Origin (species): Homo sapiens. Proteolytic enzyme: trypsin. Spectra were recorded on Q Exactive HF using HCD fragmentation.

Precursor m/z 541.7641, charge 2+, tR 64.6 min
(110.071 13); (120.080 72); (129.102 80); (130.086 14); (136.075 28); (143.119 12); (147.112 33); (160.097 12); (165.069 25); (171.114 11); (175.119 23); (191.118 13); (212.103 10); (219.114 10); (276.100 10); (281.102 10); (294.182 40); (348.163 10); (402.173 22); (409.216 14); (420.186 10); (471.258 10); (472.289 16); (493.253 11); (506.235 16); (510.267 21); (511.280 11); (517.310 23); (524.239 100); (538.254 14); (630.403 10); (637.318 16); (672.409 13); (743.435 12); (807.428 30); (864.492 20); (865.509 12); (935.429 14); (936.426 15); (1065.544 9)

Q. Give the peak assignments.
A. 147.112: y1; 294.182: y2; 409.216: y3; 538.254: y4; 637.318: y5; 807.428: y7; 276.100: b2; 936.426: b8; 129.102: y1-18; 130.086: y1-17; 212.103: b2-64; 120.080: F immonium

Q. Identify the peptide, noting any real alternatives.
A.
1. M[Oxidation]QGLVEDFK, probability 99%

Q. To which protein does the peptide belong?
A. Keratin, type II cytoskeletal 8 (KRT8, P05787), residues 168 to 176.

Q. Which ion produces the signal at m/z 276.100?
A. Peak m/z 276.100 -> b2: the first 2 residues (MQ), charge 1+.

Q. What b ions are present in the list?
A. b2 and b8.